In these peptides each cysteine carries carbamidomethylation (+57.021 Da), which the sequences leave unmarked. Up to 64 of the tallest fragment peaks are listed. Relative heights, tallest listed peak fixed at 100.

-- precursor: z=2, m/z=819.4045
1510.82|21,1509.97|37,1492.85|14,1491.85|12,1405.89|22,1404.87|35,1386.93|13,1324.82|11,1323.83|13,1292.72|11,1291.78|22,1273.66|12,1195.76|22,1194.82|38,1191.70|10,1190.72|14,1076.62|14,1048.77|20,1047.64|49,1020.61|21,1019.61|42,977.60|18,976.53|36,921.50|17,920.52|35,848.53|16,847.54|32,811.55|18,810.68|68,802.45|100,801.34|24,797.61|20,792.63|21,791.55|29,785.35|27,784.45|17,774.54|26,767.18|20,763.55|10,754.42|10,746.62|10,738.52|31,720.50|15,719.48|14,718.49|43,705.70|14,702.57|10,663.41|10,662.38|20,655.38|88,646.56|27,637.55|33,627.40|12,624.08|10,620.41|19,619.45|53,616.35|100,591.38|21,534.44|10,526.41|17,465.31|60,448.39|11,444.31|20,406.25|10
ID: KGEEFAEEVGNTISK
Probability correct: 99%
Precursor error: +0.0 ppm
Share of listed intensity explained: 58%
Bond coverage: 13 of 14
Protein: Protein YwqH (ywqH, P96720)
Protein's organism: Bacillus subtilis
Matched peaks:
1510.82|21 y14 isotope,1509.97|37 y14,1492.85|14 y14-NH3,1491.85|12 b14,1405.89|22 b13 isotope,1404.87|35 b13,1386.93|13 ?,1324.82|11 y12 isotope,1323.83|13 y12,1292.72|11 b12 isotope,1291.78|22 b12,1273.66|12 b12-H2O,1195.76|22 y11 isotope,1194.82|38 y11,1191.70|10 b11 isotope,1190.72|14 b11,1076.62|14 b10,1048.77|20 y10 isotope,1047.64|49 y10,1020.61|21 b9 isotope,1019.61|42 b9,977.60|18 y9 isotope,976.53|36 y9,921.50|17 b8 isotope,920.52|35 b8,848.53|16 y8 isotope,847.54|32 y8,811.55|18 ?,810.68|68 p-H2O++,802.45|100 ?,801.34|24 ?,797.61|20 ?,792.63|21 ?,791.55|29 b7,785.35|27 ?,784.45|17 ?,774.54|26 b7-NH3,767.18|20 ?,763.55|10 ?,754.42|10 ?,746.62|10 b14++ or y14-H2O++,738.52|31 ?,720.50|15 ?,719.48|14 y7 isotope,718.49|43 y7,705.70|14 ?,702.57|10 ?,663.41|10 b6 isotope,662.38|20 b6,655.38|88 ?,646.56|27 b12++,637.55|33 ?,627.40|12 ?,624.08|10 ?,620.41|19 y6 isotope,619.45|53 y6,616.35|100 ?,591.38|21 b5,534.44|10 ?,526.41|17 ?,465.31|60 ?,448.39|11 y4,444.31|20 b4,406.25|10 ?

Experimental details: Sample organism: Bacillus subtilis subsp. subtilis str. 168. Sample conditions: strain: 168 trp+; material: cells (intracellular proteins); extract: Lys-C digest; method: LTQ Orbitrap Elite, CID. Tandem mass spectra were obtained by CID. The fragment scans are low resolution (about ±0.5 m/z).